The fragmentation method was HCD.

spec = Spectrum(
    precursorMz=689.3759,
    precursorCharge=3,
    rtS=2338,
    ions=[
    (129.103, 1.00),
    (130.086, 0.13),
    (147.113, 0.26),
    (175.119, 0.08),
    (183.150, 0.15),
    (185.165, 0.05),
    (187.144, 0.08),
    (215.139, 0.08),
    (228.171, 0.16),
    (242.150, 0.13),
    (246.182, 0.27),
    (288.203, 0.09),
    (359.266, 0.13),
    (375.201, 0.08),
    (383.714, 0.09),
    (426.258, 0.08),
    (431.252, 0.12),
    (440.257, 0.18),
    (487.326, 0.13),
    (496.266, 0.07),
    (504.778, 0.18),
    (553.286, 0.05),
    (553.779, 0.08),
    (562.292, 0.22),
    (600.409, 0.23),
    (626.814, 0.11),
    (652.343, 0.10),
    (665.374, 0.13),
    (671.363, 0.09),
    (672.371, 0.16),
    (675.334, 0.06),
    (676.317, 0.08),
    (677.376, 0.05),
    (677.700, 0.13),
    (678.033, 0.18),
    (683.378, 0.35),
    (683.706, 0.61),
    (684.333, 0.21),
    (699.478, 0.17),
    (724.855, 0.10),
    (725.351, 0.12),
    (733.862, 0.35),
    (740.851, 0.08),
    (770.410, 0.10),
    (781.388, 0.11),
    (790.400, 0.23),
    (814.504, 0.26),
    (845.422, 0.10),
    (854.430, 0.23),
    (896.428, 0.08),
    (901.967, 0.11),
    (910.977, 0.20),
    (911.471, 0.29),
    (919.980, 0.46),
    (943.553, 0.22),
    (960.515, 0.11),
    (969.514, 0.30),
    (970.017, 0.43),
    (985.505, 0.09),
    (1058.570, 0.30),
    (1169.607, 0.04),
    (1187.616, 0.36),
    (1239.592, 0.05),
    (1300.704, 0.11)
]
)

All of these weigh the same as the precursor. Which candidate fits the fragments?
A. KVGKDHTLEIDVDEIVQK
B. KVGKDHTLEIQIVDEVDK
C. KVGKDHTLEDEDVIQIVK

C
The counts of b and y ions that match are 14 for A, 12 for B and 26 for C.

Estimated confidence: 0.99
Fragment annotation: 147.113 is y1; 246.182 is y2; 359.266 is y3; 487.326 is y4; 600.409 is y5; 699.478 is y6; 814.504 is y7; 943.553 is y8; 1058.570 is y9; 1187.616 is y10; 1300.704 is y11; 919.980 is y16^2; 969.514 is y17^2; 228.171 is b2; 665.374 is b6; 383.714 is b7^2; 440.257 is b8^2; 504.778 is b9^2; 562.292 is b10^2; 626.814 is b11^2; 684.333 is b12^2; 733.862 is b13^2; 790.400 is b14^2; 854.430 is b15^2; 910.977 is b16^2; 960.515 is b17^2; 129.103 is y1-18; 130.086 is y1-17; 1169.607 is y10-18; 911.471 is y16-17^2; 375.201 is b7-17^2; 431.252 is b8-18^2; 496.266 is b9-17^2; 553.286 is b10-18^2; 553.779 is b10-17^2; 724.855 is b13-18^2; 725.351 is b13-17^2; 845.422 is b15-18^2; 901.967 is b16-18^2; 683.378 is precursor-18^3; 683.706 is precursor-17^3; 187.144 is int. TL-28; 215.139 is int. TL; 242.150 is int. IQ; 970.017 is y17^2 13C